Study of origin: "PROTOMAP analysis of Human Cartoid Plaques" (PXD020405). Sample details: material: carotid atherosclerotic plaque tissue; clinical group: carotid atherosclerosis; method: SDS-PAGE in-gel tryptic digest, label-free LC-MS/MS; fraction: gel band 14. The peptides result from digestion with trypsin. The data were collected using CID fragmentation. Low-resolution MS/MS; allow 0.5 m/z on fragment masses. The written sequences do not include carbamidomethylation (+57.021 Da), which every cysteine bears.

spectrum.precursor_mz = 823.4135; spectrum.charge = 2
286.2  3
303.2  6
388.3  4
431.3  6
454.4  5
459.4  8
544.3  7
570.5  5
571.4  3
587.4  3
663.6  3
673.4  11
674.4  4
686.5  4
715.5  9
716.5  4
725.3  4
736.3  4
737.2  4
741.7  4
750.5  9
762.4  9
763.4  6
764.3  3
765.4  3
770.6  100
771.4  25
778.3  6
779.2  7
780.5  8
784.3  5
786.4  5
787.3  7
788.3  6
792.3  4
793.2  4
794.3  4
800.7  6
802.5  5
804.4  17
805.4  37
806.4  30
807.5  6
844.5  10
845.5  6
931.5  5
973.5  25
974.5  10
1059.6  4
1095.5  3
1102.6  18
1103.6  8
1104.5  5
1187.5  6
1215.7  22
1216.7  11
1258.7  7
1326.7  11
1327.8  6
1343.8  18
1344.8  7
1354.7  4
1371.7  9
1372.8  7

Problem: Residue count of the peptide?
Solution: The peptide is 13 residues long.

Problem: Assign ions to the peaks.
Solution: [(388.3, "y3+ +LQK"), (459.4, "y4+ +A"), (587.4, "y5+ +Q"), (715.5, "y6+ +Q"), (844.5, "y7+ +E"), (973.5, "y8+ +E"), (1102.6, "y9+ +E"), (1215.7, "y10+ +L"), (1343.8, "y11+ +Q"), (303.2, "b2+ +CK[Methyl]"), (431.3, "b3+ +Q"), (544.3, "b4+ +L"), (673.4, "b5+ +E"), (802.5, "b6+ +E"), (931.5, "b7+ +E"), (1059.6, "b8+ +Q"), (1187.5, "b9+ +Q"), (1258.7, "b10+ +A"), (1371.7, "b11+ +L"), (750.5, "b12++ +Q"), (570.5, "y5-NH3+"), (1326.7, "y11-NH3+"), (286.2, "b2-NH3+"), (1354.7, "b11-NH3+"), (674.4, "b5+ M+1"), (716.5, "y6+ M+1"), (845.5, "y7+ M+1"), (974.5, "y8+ M+1"), (1103.6, "y9+ M+1"), (1216.7, "y10+ M+1"), (1327.8, "y11-NH3+ M+1"), (1344.8, "y11+ M+1"), (1372.8, "b11+ M+1")]

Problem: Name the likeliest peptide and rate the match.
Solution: CK[Methyl]QLEEEQQALQK
Chance of being right: 0.90
Next best: none

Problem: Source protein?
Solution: Tropomyosin beta chain (TPM2, P07951), residues 36 to 48.

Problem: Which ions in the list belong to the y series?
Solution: y3, y4, y5, y6, y7, y8, y9, y10 and y11.

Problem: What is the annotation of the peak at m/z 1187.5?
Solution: m/z 1187.5: b9+, the first 9 residues (CKQLEEEQQ), charge 1+.

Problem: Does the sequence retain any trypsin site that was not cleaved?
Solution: None.